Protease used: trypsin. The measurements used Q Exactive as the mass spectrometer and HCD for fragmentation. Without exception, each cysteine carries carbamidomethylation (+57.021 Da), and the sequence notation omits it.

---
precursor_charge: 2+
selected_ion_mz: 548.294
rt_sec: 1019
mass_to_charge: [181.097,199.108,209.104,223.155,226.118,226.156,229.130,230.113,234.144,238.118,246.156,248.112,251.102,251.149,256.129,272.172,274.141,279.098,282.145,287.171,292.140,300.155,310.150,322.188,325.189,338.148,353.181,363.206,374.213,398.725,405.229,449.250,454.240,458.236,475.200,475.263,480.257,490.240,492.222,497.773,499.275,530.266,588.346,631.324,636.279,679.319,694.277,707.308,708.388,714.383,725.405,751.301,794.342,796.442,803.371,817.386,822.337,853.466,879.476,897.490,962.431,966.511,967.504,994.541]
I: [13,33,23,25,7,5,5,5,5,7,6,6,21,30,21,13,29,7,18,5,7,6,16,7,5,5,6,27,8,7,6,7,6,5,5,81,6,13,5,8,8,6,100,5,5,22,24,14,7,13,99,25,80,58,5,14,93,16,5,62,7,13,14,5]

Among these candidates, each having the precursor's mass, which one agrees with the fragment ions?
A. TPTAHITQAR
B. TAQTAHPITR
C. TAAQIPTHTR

The answer is A, TPTAHITQAR.

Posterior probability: 0.90
Explained peaks:
181.097  b2-H2O
199.108  b2
209.104  internal AH
223.155  internal HI-CO
229.130  y2-NH3
230.113  internal TQ
246.156  y2
251.149  internal HI
282.145  b3-H2O
292.140  internal TAH-H2O
300.155  b3
310.150  internal TAH
322.188  internal AHI
353.181  b4-H2O
363.206  y6++
374.213  y3
398.725  y7++
449.250  y8++
458.236  y4-NH3
475.263  y4
480.257  internal HITQ
490.240  b5-H2O
497.773  y9++
588.346  y5
725.405  y6
796.442  y7
879.476  y8-H2O
897.490  y8
994.541  y9